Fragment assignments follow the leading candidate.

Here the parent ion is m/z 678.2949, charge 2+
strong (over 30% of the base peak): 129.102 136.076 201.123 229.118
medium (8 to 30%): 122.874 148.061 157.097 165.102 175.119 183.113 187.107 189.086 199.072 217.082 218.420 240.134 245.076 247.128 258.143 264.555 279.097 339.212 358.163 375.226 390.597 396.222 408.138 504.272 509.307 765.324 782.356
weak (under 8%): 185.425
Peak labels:
148.061	y1+ +E
247.128	y2+ +V
375.226	y3+ +K
504.272	y4+ +E
782.356	y6+ +YD
229.118	b2+ +LD
358.163	b3+ +E
765.324	y6-NH3+
201.123	a2+
136.076	imm Y
Best candidate: LDESEYDEKVE, probability 99%
PTMs: none | Bonds covered: 7 of 10 | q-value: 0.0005 | Protein: Conidial surface nicotinamide adenine dinucleotide glycohydrolase nadA (nadA, Q4WL81) | Residues: 213-223

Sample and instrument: Sample conditions: material: conidial surface peptides (trypsin shaving); medium: potato dextrose agar. Digestion was done with trypsin. Instrument = Q Exactive HF.